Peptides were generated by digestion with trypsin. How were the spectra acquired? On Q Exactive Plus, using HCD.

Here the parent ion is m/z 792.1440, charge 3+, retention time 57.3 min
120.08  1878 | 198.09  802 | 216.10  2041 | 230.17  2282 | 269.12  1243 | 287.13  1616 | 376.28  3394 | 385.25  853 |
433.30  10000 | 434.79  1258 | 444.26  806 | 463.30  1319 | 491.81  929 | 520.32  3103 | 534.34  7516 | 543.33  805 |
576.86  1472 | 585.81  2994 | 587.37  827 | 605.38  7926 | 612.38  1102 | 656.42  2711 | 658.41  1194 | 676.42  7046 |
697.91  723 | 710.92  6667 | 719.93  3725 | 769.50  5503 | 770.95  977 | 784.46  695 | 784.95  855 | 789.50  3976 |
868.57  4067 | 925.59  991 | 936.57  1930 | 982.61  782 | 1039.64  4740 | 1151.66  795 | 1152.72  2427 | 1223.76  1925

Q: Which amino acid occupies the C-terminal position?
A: That is lysine (K).

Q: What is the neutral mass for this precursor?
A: Result 2373.410 Da; calc: (m/z − 1.00728) × 3.

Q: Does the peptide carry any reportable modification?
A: Yes - a TMT 6/10/11-plex tag on the N-terminus and a TMT 6/10/11-plex tag on K20.

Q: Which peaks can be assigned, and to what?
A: 433.30 = y_2; 605.38 = y_4; 534.34 = y_3; 676.42 = y_5; 769.50 = b_5; 1039.64 = b_9; 868.57 = b_6; 789.50 = y_6; 376.28 = y_1; 656.42 = b_4; 1152.72 = b_10; 230.17 = tag ion; 216.10 = internal NT; 936.57 = y_7; 1223.76 = b_11; 120.08 = imm F; 287.13 = internal ANT; 269.12 = internal ANT-H2O; 658.41 = y_5-H2O; 925.59 = b_7; 587.37 = y_4-H2O; 444.26 = b_2; 543.33 = b_3; 198.09 = internal NT-H2O; 1151.66 = y_9; 982.61 = b_8

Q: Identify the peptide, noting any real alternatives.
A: [TMT6plex]-VDVLIVGGGIANTFLAATGK[TMT6plex]
Chance of being right: 0.99

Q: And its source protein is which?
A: Phosphoglycerate kinase (pgk, A0A6P1ZLI5), residues 208 to 227.

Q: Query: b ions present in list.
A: b2, b3, b4, b5, b6, b7, b8, b9, b10 and b11.

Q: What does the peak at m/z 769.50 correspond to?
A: The m/z 769.50 peak is b_5, meaning the first 5 residues (VDVLI), charge 1+.